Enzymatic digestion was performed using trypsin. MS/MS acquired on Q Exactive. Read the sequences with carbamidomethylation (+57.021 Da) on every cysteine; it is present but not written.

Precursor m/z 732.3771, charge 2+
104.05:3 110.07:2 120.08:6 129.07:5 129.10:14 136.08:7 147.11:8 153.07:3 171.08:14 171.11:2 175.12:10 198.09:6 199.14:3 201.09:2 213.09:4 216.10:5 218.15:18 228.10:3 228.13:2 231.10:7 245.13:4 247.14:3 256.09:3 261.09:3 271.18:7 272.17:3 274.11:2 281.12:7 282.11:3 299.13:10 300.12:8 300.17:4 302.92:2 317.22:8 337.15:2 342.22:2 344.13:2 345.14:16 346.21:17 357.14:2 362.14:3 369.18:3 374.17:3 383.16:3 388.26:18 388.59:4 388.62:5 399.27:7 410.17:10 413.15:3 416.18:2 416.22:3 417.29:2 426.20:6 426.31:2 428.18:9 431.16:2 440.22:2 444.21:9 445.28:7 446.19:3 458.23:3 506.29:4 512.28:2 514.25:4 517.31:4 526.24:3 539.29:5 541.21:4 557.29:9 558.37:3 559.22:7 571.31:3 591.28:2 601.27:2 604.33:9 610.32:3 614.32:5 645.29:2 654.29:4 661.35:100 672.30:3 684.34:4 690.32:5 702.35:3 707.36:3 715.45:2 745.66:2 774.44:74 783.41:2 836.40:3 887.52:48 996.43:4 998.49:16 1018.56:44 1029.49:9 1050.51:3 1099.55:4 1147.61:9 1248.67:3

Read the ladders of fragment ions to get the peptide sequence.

Precursor at m/z 732.3771 and 2+, hence neutral mass 1462.740 Da.

Reading the y ions from the C-terminus, with water plus a proton (19.018) as the start:
y1 147.11: +128.09 = K
y2 218.15: +71.04 = A
y3 317.22: +99.07 = V
y4 388.26: +71.04 = A
y6 604.33: +216.07 = a gap that may be D + T, or E + S (this step gives no order)
y7 661.35: +57.02 = G
y8 774.44: +113.09 = L/I
y9 887.52: +113.08 = L/I
y10 1018.56: +131.04 = M
y11 1147.61: +129.05 = E
y12 1248.67: +101.06 = T
Remaining mass between the last y ion and MH+: 215.08 = a gap that may be N + T, or Q + S (this step gives no order)

Take a proton (1.007) as the start and read the b series from the N-terminus:
b(n) 129.07: +128.06 = a gap that may be Q, or A + G (this step gives no order)
b(n) 216.10: +87.03 = S
b(n) 446.19: +230.09 = a gap that may be E + T, or M + V (this step gives no order)
b(n) 690.32: +244.13 = a gap that may be F + P, or L/I + M (this step gives no order)

That gives <gap 128.06>STEMLLG<gap 216.07>AVAK; these steps do not settle the rest. Any L could be I.

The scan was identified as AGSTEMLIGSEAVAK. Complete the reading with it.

AG weighs 128.059, for the gap of 128.06.
SE weighs 216.075, for the gap of 216.07.
Total: 1462.734 Da calculated, 1462.740 Da from the precursor.

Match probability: 99%
Ions assigned:
661.35 y7
774.44 y8
887.52 y9
1018.56 y10
218.15 y2
388.26 y4
345.14 int GSEA
129.10 y1-H2O
299.13 b4-H2O
1147.61 y11
428.18 b5-H2O
604.33 y6
147.11 y1
317.22 y3
231.10 int TE
559.22 b6-H2O
198.09 b3-H2O
216.10 b3
129.07 b2
690.32 b7
245.13 int ML
213.09 int TE-H2O
672.30 b7-H2O
362.14 int TEM
104.05 imm(M)
1248.67 y12
261.09 int EM
446.19 b5
256.09 int GSE-H2O
374.17 int EML
201.09 int EA
344.13 int TEM-H2O
274.11 int GSE
171.11 int IG